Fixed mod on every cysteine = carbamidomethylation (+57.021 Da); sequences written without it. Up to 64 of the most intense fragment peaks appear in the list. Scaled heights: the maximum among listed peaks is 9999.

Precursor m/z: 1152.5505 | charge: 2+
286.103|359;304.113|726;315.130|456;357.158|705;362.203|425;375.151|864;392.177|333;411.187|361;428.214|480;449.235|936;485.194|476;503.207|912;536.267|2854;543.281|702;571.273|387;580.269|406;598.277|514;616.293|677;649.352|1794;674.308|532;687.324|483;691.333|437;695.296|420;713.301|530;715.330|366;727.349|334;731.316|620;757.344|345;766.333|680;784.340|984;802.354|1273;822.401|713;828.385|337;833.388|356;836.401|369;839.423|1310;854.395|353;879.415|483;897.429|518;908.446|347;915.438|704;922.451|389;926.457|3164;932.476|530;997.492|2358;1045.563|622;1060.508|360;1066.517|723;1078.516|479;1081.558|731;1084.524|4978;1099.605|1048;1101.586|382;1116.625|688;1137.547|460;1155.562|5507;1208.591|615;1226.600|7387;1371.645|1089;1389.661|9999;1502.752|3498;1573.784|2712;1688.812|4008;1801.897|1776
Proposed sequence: STDAQLDALYAASASW(kyn)LSSSQK - probable
Mods: oxidation to kynurenine on W16
Mass error: -2.3 ppm
Cleavages seen: 17 of 21
Protein: Uncharacterized protein (CHLRE_09g405500v5, A0A2K3DF70)
Position in protein: 76-97
Organism: Chlamydomonas reinhardtii
Measured neutral mass: 2303.086 Da
Order not fixed by the main ion series: S1-D3, S20-K22
Peak assignments:
b3-H2O 286.103
b3 304.113
internal-DAQ 315.130
y3 362.203
b4 375.151
internal-DAQL 428.214
y4 449.235
b5-H2O 485.194
b5 503.207
y5 536.267
b6-H2O 598.277
b6 616.293
y6 649.352
b7 731.316
b8-H2O 784.340
b8 802.354
y7-NH3 822.401
y16-NH3 2+ 836.401
y7 839.423
b9-H2O 897.429
y8-H2O 908.446
b9 915.438
y8 926.457
y9 997.492
y10-H2O 1066.517
y10 1084.524
y11-H2O 1137.547
y11 1155.562
y12-H2O 1208.591
y12 1226.600
y13-H2O 1371.645
y13 1389.661
y14 1502.752
y15 1573.784
y16 1688.812
y17 1801.897

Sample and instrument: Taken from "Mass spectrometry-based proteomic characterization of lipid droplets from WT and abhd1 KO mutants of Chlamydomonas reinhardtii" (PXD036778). The sample material stems from Chlamydomonas reinhardtii. Sample details: material: isolated lipid droplets; treatment: nitrogen starvation; genotype: abhd1-2 knockout. Proteins were cut into peptides with trypsin. Spectrometer: Q Exactive HF.